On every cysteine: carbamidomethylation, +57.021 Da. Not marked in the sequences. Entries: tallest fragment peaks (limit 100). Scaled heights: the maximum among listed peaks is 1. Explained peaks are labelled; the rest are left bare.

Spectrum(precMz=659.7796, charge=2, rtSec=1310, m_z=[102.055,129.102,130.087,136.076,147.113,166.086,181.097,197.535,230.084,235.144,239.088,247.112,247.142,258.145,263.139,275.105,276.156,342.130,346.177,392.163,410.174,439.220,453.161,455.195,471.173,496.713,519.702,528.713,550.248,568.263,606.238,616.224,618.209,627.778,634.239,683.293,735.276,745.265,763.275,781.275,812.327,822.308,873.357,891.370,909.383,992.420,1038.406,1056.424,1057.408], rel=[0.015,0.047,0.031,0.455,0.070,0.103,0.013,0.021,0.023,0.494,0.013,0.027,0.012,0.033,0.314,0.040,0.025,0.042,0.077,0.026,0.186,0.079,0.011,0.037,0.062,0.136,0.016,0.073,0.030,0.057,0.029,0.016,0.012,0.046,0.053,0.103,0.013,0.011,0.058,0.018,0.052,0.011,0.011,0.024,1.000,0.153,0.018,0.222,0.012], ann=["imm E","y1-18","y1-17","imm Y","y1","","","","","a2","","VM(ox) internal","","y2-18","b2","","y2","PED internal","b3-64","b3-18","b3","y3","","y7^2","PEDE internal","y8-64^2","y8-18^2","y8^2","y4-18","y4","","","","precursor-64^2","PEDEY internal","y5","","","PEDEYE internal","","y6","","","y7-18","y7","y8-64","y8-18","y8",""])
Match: YVM(ox)PEDEYEK
How sure: almost certain, 99%
Could also be: none
Molecular formula: C58H83N11O22S
Error: +0.9 ppm
Explained intensity: 92%
Cleavages seen: 8 of 9
Measured neutral mass: 1317.545 Da

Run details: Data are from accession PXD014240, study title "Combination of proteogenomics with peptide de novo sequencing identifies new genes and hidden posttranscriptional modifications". The sample derives from Sordaria macrospora. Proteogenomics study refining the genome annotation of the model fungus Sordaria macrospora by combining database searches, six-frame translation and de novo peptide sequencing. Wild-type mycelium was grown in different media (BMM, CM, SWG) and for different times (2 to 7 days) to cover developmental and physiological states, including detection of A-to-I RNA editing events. Digest: trypsin.